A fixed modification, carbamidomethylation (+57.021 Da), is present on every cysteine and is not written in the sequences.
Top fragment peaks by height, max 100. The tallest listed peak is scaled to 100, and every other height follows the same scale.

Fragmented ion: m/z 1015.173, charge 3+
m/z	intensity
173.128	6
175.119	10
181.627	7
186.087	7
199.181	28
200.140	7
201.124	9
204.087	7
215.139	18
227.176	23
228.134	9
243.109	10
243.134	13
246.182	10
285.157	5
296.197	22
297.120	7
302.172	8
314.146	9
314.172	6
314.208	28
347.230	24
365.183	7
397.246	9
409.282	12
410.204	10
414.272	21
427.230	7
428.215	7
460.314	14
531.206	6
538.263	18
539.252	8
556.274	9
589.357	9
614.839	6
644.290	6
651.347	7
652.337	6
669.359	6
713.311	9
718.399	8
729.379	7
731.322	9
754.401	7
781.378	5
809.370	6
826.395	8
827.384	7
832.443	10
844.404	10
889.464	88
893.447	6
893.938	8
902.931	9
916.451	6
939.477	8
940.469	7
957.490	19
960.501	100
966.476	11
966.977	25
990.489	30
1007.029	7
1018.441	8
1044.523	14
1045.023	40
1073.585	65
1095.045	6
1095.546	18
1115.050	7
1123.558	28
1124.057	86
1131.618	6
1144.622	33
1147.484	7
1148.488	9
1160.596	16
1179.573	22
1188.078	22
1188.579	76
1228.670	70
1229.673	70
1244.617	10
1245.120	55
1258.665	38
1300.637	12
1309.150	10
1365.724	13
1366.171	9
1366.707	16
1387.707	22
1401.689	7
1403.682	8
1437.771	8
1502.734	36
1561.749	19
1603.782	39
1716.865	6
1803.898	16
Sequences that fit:
* ELANQLEGTGVTCYAAHPGPVNSELFLR, probability 0.99
Modified residues: only the fixed ones
Theoretical neutral mass: 3042.4869 Da
Share of listed intensity explained: 26%
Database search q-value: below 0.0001
Neutral mass: 3042.497 Da
Order not shown by the fragments: E1-L2, G10-V11, T12-Y14, G19-L27
Identified fragments: 1229.673 (y11 iso1); 1228.670 (y11); 1123.558 (y21^2+); 966.977 (y17^2+ iso1); 1188.078 (y22^2+); 1179.573 (y22-NH3^2+); 215.139 (a2); 538.263 (b5-H2O); 1044.523 (y19^2+); 243.134 (b2); 1365.724 (y12); 966.476 (y17^2+); 410.204 (b4-H2O); 175.119 (y1); 1244.617 (y23^2+); 314.146 (internal ANQ); 556.274 (b5); 539.252 (b5-NH3); 428.215 (b4); 651.347 (b6-H2O); 1115.050 (y21-NH3^2+); 754.401 (y14^2+); 427.230 (internal LANQ); 614.839 (y11^2+); 1131.618 (y10); 1095.045 (y20^2+); 669.359 (b6); 652.337 (b6-NH3); 314.172 (b3); 781.378 (b7-NH3)
Probable second peptide in the scan: LISLTDENALAGNEELTVK (2+, m/z 1015.54): 227.176 (b2); 246.182 (y2); 314.208 (b3); 347.230 (y3); 460.314 (y4); 589.357 (y5); 718.399 (y6); 832.443 (y7); 889.464 (y8); 957.490 (b9); 960.501 (y9); 1073.585 (y10); 1144.622 (y11); 1258.665 (y12); 1387.707 (y13); 1502.734 (y14); 1603.782 (y15); 1716.865 (y16); 1803.898 (y17)

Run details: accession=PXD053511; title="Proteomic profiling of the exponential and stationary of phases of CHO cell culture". The analysed material came from Cricetulus griseus. Sample details: strain: CHO-K1GS (non-antibody producing); material: cell pellet; medium: CD FortiCHO with 4 mM L-glutamine; treatment: cycloheximide before harvest; dose: 100 µg/ml for 5 min; time: 96 h (exponential phase). The protein sample was treated with trypsin for digestion. Measured on Orbitrap Eclipse (HCD).